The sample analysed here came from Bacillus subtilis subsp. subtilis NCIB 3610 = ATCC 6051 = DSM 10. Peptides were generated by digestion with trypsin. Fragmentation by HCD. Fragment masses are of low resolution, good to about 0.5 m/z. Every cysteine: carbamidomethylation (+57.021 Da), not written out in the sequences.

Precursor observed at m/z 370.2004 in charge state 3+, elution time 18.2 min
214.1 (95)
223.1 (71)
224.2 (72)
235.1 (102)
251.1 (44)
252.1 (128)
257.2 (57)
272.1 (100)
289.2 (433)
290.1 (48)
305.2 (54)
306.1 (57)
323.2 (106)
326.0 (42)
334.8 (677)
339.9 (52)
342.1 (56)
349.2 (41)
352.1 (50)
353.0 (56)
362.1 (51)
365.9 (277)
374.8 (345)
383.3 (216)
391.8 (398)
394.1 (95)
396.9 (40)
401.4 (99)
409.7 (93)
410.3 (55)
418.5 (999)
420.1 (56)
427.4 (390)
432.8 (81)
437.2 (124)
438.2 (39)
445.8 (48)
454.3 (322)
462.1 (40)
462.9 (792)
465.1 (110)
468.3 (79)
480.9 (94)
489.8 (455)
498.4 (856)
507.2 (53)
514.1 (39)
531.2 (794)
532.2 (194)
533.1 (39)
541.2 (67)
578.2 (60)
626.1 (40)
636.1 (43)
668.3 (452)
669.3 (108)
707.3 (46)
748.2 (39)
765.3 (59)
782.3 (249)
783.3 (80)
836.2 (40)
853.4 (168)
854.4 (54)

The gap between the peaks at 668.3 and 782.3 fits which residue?
The spacing comes out at 114.0. That corresponds to asparagine (N), residue mass 114.0.

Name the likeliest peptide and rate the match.
1. IAAANHIENR - 99%

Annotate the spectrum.
272.1 is y2-NH3 | 289.2 is y2 | 334.8 is y5^2 | 391.8 is y6^2 | 427.4 is y7^2 | 462.9 is y8^2 | 498.4 is y9^2 | 531.2 is y4 | 532.2 is y4 isotope | 578.2 is b6 | 668.3 is y5 | 669.3 is y5 isotope | 782.3 is y6 | 783.3 is y6 isotope | 853.4 is y7 | 854.4 is y7 isotope

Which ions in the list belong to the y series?
y2, y4, y5, y6, y7, y8 and y9.

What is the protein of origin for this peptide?
Asparagine synthetase [glutamine-hydrolyzing] 2 (asnH, P42113), residues 475 to 484.

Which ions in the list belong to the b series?
b6.

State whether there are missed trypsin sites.
Missed sites: 0.